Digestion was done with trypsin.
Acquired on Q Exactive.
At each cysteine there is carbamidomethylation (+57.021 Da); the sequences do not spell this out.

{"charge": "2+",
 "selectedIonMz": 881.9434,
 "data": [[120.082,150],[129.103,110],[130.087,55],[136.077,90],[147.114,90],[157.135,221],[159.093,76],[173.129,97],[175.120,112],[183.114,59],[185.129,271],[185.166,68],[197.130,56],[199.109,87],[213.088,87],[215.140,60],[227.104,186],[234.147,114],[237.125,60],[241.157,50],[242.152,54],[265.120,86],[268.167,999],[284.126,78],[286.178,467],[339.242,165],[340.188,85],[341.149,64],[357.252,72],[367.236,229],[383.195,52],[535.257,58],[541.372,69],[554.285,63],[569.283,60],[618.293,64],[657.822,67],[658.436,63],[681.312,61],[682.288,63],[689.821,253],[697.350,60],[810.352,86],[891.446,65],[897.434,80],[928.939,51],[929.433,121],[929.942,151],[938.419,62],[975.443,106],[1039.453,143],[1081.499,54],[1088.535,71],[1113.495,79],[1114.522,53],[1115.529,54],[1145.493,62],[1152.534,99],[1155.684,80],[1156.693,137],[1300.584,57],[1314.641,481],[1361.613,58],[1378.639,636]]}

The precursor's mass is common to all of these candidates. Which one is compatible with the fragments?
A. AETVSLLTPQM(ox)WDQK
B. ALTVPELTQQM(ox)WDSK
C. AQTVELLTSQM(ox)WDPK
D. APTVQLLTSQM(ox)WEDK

Answer B: ALTVPELTQQM(ox)WDSK.

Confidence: 0.99
What each peak is:
129.10: y1-H2O
130.09: y1-NH3
147.11: y1
157.14: a2
159.09: imm. W
185.13: b2
197.13: VP internal
199.11: PE-CO internal
215.14: LT internal
227.10: PE internal
234.15: y2
268.17: b3-H2O
286.18: b3
340.19: PEL internal
367.24: b4-H2O
535.26: y4
618.29: y5-CH4SO
657.82: y11-CH4SO++
681.31: y11-NH3++
682.29: y5
689.82: y11++
810.35: y6
938.42: y7
1039.45: y8
1152.53: y9
1314.64: y11-CH4SO
1361.61: y11-NH3
1378.64: y11